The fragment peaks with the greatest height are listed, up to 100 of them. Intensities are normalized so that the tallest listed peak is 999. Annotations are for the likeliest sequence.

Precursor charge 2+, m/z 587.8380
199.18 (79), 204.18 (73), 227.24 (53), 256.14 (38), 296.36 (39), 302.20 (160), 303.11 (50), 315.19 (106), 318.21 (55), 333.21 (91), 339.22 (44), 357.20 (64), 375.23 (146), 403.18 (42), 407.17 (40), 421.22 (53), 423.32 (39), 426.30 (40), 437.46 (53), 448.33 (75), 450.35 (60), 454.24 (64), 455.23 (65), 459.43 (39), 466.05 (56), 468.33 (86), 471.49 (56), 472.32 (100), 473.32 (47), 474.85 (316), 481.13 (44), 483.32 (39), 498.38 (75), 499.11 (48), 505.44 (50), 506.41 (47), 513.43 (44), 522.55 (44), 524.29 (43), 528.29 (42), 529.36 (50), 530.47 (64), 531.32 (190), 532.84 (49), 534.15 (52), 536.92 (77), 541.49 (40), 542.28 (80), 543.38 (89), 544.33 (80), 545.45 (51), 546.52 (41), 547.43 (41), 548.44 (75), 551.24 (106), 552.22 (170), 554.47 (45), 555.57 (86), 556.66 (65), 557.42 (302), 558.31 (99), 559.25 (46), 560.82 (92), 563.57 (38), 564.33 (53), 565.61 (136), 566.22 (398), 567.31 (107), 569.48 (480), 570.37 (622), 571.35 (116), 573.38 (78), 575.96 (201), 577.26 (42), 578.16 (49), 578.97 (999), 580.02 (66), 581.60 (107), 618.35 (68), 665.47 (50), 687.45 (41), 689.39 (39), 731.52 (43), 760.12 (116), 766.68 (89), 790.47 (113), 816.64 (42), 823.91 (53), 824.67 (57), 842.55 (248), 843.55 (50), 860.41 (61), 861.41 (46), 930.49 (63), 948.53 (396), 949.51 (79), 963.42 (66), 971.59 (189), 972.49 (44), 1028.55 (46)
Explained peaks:
204.18: y2 +GK
333.21: y3 +E
448.33: y4 +D
689.39: y6 +LK
790.47: y7 +T
948.53: y9 +GT
474.85: y9(2+)
531.32: y10(2+) +L
227.24: b2 +IL
842.55: b8
971.59: b9 +E
1028.55: b10 +G
315.19: y3-H2O
930.49: y9-H2O
468.33: b5-H2O
199.18: a2
256.14: a3
578.97: parent-H2O(2+)
843.55: b8 M+1
949.51: y9 M+1
972.49: b9 M+1
Best match: ILGTTLKDEGK
Match probability: 99%
Other contenders: n/a
PTMs: none; Molecular formula: C51H91N13O18; Monoisotopic mass: 1173.6605 Da; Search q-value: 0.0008; Protein match: WD repeat-containing protein 1 (WDR1, O75083); Location: 474-484; Measured neutral mass: 1173.661 Da; Termini: one end was not made by the enzyme; Order not fixed by the main ion series: G3-T4, L6-K7

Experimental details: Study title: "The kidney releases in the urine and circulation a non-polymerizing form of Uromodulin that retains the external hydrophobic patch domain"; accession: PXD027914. Biological source: Homo sapiens. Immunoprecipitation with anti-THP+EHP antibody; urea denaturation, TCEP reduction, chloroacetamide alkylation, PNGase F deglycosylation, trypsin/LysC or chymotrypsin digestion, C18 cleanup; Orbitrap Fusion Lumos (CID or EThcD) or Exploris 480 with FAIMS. The sample: method: Orbitrap Fusion Lumos, trypsin digest, CID. Digest: trypsin. Fragmentation was carried out by CID. The fragment scans are low resolution (about ±0.5 m/z).